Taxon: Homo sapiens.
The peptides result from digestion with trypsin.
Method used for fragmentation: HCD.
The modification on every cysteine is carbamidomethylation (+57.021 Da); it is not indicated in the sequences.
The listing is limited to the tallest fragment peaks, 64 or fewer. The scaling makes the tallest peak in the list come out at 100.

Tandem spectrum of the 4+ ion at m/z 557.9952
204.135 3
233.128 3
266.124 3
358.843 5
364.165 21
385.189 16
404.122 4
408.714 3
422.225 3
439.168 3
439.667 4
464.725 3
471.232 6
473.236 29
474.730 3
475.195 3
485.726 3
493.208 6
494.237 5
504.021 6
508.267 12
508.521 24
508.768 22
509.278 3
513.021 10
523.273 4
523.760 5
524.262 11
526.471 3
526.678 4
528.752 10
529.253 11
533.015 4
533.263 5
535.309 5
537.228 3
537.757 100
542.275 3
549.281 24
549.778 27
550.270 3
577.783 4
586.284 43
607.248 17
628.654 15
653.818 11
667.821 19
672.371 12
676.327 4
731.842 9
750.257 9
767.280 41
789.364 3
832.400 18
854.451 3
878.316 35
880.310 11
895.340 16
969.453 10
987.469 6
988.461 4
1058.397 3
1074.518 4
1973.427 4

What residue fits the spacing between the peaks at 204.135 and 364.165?
The distance between the peaks is 160.030, which fits the residue mass of cysteine (C) with carbamidomethylation, 160.031.

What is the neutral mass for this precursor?
It is 2227.952 Da, since (m/z − 1.00728) × 4 gives that value.

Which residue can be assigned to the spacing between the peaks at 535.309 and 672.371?
It works out to 137.062, which fits histidine (H) (residue mass 137.059).

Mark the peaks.
- y(2), 204.135
- b(2), 266.124
- b(9)^3, 358.843
- y(3), 364.165
- internal CNE, 404.122
- b(7)^2, 408.714
- b(3), 422.225
- y(7)-18^2, 439.168
- y(7)-17^2, 439.667
- b(8)-17^2, 464.725
- b(8)^2, 473.236
- y(4)-18, 475.195
- y(4), 493.208
- b(9)-18^2, 528.752
- b(9)-17^2, 529.253
- b(4), 535.309
- b(9)^2, 537.757
- b(10)^2, 586.284
- y(5), 607.248
- b(11)^2, 667.821
- b(5), 672.371
- b(12)^2, 731.842
- y(6)-17, 750.257
- y(6), 767.280
- y(7)-17, 878.316
- y(7), 895.340
- y(8), 1058.397
- b(9), 1074.518

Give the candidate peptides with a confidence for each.
HQRIHSGEEPYQCNECGK
Reliability: 99%
Competing matches: none

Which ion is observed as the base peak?
At m/z 537.757: b(9)^2, corresponding to the first 9 residues (HQRIHSGEE), charge 2+.

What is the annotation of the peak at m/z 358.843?
The annotation at m/z 358.843 is b(9)^3, which stands for the first 9 residues (HQRIHSGEE), charge 3+.

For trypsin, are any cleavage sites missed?
Total missed: 1 (after R3).